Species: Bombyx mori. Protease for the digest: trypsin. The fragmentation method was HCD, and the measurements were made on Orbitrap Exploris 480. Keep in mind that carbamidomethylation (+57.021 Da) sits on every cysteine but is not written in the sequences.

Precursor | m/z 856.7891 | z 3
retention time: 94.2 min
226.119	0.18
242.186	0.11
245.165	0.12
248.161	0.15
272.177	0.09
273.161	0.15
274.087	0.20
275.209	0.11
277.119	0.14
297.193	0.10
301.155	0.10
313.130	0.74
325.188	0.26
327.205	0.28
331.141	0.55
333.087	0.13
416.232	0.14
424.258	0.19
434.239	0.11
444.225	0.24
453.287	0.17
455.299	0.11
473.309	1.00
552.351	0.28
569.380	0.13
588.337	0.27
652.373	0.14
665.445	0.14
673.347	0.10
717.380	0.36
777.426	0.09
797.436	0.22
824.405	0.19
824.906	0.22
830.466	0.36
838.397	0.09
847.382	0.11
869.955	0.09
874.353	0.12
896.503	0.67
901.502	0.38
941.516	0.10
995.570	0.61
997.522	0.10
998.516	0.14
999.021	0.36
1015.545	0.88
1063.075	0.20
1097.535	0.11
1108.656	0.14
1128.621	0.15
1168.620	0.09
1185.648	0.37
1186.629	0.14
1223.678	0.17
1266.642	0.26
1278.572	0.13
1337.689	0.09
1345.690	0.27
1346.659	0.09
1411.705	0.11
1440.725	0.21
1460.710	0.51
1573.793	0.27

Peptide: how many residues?
24 residues in total.

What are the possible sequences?
GSWIKPGAVVIDCGINAIEDPTKK (99%)

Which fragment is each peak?
226.119 [int(PGA)]; 242.186 [int(IK)]; 275.209 [y2]; 313.130 [b3-H2O]; 325.188 [int(PGAV)]; 327.205 [int(PTK)]; 331.141 [b3]; 333.087 [int(DCG)]; 416.232 [a4]; 424.258 [int(PGAVV)]; 444.225 [b4]; 455.299 [y4-H2O]; 473.309 [y4]; 588.337 [y5]; 673.347 [y12^2]; 717.380 [y6]; 797.436 [b8]; 830.466 [y7]; 869.955 [b17^2]; 896.503 [b9]; 901.502 [y8]; 995.570 [b10]; 998.516 [y9-NH3]; 999.021 [y19^2]; 1015.545 [y9]; 1063.075 [y20^2]; 1108.656 [b11]; 1128.621 [y10]; 1168.620 [y11-NH3]; 1185.648 [y11]; 1223.678 [b12]; 1345.690 [y12]; 1440.725 [b14]; 1460.710 [y13]; 1573.793 [y14]

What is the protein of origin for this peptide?
C-1-tetrahydrofolate synthase, cytoplasmic (101743494, A0A8R1WIE0), residues 222 to 245.

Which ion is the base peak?
The peak at m/z 473.309 is the ion y4, which here means the last 4 residues (PTKK), charge 1+.

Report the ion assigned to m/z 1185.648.
What appears at m/z 1185.648 is y11, namely the last 11 residues (GINAIEDPTKK), charge 1+.